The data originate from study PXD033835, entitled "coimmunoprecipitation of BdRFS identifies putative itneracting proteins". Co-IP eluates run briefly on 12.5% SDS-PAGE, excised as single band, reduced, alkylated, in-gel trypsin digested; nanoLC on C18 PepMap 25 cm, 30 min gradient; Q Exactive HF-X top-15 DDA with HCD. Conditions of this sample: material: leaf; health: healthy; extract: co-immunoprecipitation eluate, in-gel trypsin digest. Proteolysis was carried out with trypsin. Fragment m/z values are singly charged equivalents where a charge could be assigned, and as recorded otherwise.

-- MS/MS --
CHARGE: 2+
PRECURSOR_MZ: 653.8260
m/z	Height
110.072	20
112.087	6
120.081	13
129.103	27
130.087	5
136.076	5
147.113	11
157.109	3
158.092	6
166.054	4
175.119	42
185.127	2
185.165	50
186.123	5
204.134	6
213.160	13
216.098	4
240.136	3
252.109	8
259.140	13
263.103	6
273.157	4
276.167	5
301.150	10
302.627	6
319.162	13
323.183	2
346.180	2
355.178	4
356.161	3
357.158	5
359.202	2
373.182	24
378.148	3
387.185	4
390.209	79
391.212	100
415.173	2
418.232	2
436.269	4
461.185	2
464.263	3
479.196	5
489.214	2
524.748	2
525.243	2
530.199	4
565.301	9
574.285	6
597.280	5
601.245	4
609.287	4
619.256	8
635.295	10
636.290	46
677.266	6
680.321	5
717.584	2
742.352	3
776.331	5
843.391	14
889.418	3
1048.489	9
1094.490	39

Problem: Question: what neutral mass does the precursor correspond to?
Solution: 1305.637 Da = 2 × (m/z − 1.00728).

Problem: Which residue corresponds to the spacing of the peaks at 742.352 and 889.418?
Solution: A residue mass of 147.068, that of phenylalanine (F), matches the observed gap of 147.066.

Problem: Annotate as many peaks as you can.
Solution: [(110.072, "immonium H"), (120.081, "immonium F"), (129.103, "y1-H2O"), (130.087, "y1-NH3"), (136.076, "immonium Y"), (147.113, "y1"), (185.165, "a2"), (186.123, "y2-H2O"), (204.134, "y2"), (213.160, "b2"), (252.109, "int. GGH"), (301.150, "y3-H2O"), (319.162, "y3"), (415.173, "int. GGHY"), (418.232, "y4"), (436.269, "a5"), (464.263, "b5"), (565.301, "y5"), (597.280, "y11++"), (680.321, "y6"), (742.352, "b7"), (843.391, "y7"), (889.418, "b8"), (1094.490, "y10")]

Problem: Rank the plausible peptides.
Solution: LVGGHYDFVS(+27.99)GK
How sure: very likely

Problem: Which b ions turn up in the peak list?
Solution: b2, b5, b7 and b8.